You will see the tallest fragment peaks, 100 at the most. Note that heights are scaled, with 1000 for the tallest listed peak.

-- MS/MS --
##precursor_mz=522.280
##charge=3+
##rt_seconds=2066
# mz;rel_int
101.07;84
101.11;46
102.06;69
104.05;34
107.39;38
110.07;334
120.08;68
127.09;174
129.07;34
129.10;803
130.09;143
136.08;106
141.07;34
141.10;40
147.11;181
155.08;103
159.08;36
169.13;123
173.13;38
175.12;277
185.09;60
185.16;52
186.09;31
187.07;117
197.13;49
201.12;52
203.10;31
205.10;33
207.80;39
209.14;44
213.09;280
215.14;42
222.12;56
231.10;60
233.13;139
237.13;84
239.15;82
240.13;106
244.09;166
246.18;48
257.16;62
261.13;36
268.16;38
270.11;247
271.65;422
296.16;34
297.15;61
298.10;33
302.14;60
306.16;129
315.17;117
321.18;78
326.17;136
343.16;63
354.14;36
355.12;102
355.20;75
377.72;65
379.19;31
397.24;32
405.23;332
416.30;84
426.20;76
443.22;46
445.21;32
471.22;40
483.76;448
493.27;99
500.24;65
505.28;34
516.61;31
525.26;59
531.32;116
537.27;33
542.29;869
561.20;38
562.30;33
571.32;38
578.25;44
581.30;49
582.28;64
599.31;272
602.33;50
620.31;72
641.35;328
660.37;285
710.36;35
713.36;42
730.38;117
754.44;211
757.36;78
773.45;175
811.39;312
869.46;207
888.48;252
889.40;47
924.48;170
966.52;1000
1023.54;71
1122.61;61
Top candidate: KQGEGVPDLVHVMR (0.99)
Modifications: none
Elemental formula: C67H113N21O20S
Matched intensity: 63%
Bond coverage: 11 of 13
Taxon: Homo sapiens
Peak identities:
y1: 175.12
y2: 306.16
y3: 405.23
y4: 542.29
y4++: 271.65
y5: 641.35
y5++: 321.18
y6: 754.44
y6++: 377.72
y7: 869.46
y8: 966.52
y8++: 483.76
y10: 1122.61
b2: 257.16
b4: 443.22
b5: 500.24
b6: 599.31
b8: 811.39
b9: 924.48
b10: 1023.54
y4-NH3: 525.26
y13-NH3++: 710.36
b2-H2O: 239.15
b2-NH3: 240.13
b2-H2O++: 120.08
b3-NH3: 297.15
b4-NH3: 426.20
b6-H2O: 581.30
b6-NH3: 582.28
a1: 101.11
a6: 571.32
p-NH3+++: 516.61
internal GE-CO: 159.08
internal VP-CO: 169.13
internal PD-CO: 185.09
internal QG: 186.09
internal GE: 187.07
internal VP: 197.13
internal VH-CO: 209.14
internal PD: 213.09
internal VH: 237.13
internal GEG: 244.09
internal PDL: 326.17
internal GEGV: 343.16
internal PDLVH: 562.30
Imm-Q: 101.07
Imm-E: 102.06
Imm-M: 104.05
Imm-H: 110.07

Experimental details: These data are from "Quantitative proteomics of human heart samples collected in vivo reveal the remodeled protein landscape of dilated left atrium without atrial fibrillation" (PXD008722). The sample analysed here came from Homo sapiens. The sample: material: right atrium biopsy; clinical group: mitral valve regurgitation; fraction: 4. The proteins were cleaved with trypsin. Spectra from Q Exactive, fragmentation method HCD.